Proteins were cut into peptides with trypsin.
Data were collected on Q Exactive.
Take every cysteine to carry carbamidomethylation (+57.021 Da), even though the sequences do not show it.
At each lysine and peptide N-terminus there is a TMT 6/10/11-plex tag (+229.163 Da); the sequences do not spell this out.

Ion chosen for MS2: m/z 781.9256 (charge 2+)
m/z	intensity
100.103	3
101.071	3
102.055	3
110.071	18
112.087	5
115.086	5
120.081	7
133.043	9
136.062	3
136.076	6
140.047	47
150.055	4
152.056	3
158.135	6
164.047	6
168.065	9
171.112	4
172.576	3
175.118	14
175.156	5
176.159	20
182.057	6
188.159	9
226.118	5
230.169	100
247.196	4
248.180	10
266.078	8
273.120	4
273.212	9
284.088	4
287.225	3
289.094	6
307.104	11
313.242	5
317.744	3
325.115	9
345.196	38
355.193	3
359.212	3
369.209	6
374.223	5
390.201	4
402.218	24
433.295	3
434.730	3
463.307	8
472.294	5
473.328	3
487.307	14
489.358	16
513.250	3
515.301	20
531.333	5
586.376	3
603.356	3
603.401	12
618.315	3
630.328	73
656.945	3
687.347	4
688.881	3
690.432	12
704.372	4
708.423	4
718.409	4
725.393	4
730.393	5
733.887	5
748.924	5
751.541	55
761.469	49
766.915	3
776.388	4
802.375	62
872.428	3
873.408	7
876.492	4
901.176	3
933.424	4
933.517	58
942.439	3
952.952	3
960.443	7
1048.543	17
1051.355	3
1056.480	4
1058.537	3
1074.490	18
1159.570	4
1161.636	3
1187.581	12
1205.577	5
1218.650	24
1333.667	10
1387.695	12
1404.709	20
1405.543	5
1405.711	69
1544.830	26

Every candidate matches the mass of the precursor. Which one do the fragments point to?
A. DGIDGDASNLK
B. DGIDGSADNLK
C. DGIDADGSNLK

The peptide is DGIDGDASNLK (A).

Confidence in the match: very high
Peak identities: y2+ at 489.36 | y3+ at 603.40 | y4+ at 690.43 | y5+ at 761.47 | y6+ at 876.49 | y7+ at 933.52 | y8+ at 1048.54 | y9+ at 1161.64 | y10+ at 1218.65 | b1+ at 345.20 | b2+ at 402.22 | b3+ at 515.30 | b4+ at 630.33 | b5+ at 687.35 | b6+ at 802.38 | b7+ at 873.41 | b8+ at 960.44 | b9+ at 1074.49 | b10+ at 1187.58 | y3-NH3+ at 586.38 | b8-H2O+ at 942.44 | b9-H2O+ at 1056.48 | a2+ at 374.22 | a3+ at 487.31 | a10+ at 1159.57 | GI internal at 171.11 | ASN internal at 273.12 | whole tag at 230.17